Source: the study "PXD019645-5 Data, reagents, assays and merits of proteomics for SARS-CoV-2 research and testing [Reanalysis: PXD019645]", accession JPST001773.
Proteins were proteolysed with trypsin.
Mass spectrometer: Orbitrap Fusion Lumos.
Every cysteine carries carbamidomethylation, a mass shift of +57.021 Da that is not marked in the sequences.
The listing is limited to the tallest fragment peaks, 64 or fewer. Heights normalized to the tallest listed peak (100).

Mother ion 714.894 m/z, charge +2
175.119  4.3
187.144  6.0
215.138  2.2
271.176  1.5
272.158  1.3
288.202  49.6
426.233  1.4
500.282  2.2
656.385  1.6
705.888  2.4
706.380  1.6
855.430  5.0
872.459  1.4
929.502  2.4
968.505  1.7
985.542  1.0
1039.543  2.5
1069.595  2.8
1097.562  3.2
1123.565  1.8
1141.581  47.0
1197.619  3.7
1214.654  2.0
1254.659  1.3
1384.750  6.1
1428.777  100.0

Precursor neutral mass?
The neutral mass is 1427.773 Da, from (m/z − 1.00728) × 2.

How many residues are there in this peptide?
Its length is 13 residues.

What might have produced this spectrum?
#1 TLGTAISERPDLR | 0.99

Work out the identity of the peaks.
y1	175.12
a2	187.14
b2	215.14
y2-NH3	271.18
b3	272.16
y2	288.20
b5-H2O	426.23
y4	500.28
y5	656.39
parent-H2O(2+)	705.89
parent-NH3(2+)	706.38
y7-NH3	855.43
y7	872.46
b9	929.50
y8-NH3	968.51
y8	985.54
y9-NH3	1039.54
b11-H2O	1123.57
b11	1141.58
y11-NH3	1197.62
y11	1214.65
b12	1254.66
parent	1428.78